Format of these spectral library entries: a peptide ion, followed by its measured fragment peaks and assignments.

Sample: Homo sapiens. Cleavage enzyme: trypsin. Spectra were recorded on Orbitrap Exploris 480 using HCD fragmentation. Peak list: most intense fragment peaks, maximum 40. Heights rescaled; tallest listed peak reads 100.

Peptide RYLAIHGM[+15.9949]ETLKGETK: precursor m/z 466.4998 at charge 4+
120.081 <15>
129.102 <100> [y1-H2O]
130.087 <18> [y1-NH3]
136.076 <95> [immonium Y]
147.113 <18> [y1]
175.119 <21>
228.470 <35>
248.160 <24> [y2]
249.160 <24>
381.223 <34>
406.233 <13> [b7++]
434.222 <20> [y4]
438.234 <18>
450.752 <11>
451.000 <10>
476.242 <30>
476.750 <14>
478.275 <11>
479.748 <12> [b8++]
480.243 <11>
489.279 <10>
504.292 <27> [b4]
512.270 <11>
524.928 <11>
525.747 <16>
530.605 <22>
533.292 <10>
535.305 <15>
553.790 <10>
554.288 <13>
562.316 <17> [y5]
562.797 <10>
563.306 <11>
585.787 <15> [b10-H2O++]
589.380 <22> [a5]
590.312 <24>
591.809 <12>
617.374 <37> [b5]
635.342 <20>
694.409 <11>
Posterior probability: 99%